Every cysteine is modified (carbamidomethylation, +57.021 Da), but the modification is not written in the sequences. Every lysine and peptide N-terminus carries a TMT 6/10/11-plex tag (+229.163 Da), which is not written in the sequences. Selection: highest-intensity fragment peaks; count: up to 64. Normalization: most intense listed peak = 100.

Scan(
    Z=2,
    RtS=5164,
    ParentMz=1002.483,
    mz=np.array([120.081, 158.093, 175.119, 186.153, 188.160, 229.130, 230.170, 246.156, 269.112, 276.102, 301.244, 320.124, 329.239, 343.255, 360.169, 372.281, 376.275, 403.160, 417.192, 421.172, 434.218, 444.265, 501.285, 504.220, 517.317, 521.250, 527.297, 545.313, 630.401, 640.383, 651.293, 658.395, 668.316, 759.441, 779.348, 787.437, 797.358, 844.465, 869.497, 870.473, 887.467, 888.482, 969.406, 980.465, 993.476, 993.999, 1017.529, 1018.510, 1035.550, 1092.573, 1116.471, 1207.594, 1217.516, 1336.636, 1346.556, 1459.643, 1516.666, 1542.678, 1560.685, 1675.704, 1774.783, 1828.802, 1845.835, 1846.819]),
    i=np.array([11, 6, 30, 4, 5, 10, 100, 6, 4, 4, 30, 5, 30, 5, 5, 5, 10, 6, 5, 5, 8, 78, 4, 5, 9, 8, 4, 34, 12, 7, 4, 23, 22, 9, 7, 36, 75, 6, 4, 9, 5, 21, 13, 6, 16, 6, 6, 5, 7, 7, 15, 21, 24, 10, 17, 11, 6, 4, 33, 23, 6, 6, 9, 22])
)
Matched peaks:
175.119 → y1 +R
246.156 → y2 +A
434.218 → y4 +GM
521.250 → y5 +S
668.316 → y6 +F
797.358 → y7 +E
969.406 → y9 +GD
1116.471 → y10 +F
1217.516 → y11 +T
1346.556 → y12 +E
1459.643 → y13 +L
1560.685 → y14 +T
1675.704 → y15 +D
329.239 → b1 +V
444.265 → b2 +D
545.313 → b3 +T
658.395 → b4 +L
787.437 → b5 +E
888.482 → b6 +T
1035.550 → b7 +F
1092.573 → b8 +G
1207.594 → b9 +D
1336.636 → b10 +E
158.093 → y1-17
229.130 → y2-17
360.169 → y3-17
417.192 → y4-17
504.220 → y5-17
651.293 → y6-17
779.348 → y7-18
1542.678 → y14-18
527.297 → b3-18
640.383 → b4-18
870.473 → b6-18
1017.529 → b7-18
301.244 → a1
517.317 → a3
630.401 → a4
759.441 → a5
993.476 → prec-18^2+
276.102 → int. SGM
320.124 → int. FGD
421.172 → int. TFGD
120.081 → immonium F
230.170 → whole tag
Likeliest peptide: VDTLETFGDEFSGMAR (confidence 0.99)
Molecular formula: C84[13C]4H135N20[15N]O30S
Calculated monoisotopic mass: 2002.9509 Da
Backbone bonds with an ion: 14 of 15
Protein: Semaphorin-6A (Sema6a, O35464)

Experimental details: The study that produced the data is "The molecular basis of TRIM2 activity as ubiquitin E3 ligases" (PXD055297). Species listed for the study: Homo sapiens and Mus musculus. Sample details: method: TMT isobaric labelling, high pH reversed-phase fractionation, nanoLC-MS/MS DDA; fraction: fraction 10. Proteins were digested with trypsin. How were the ions fragmented? By HCD.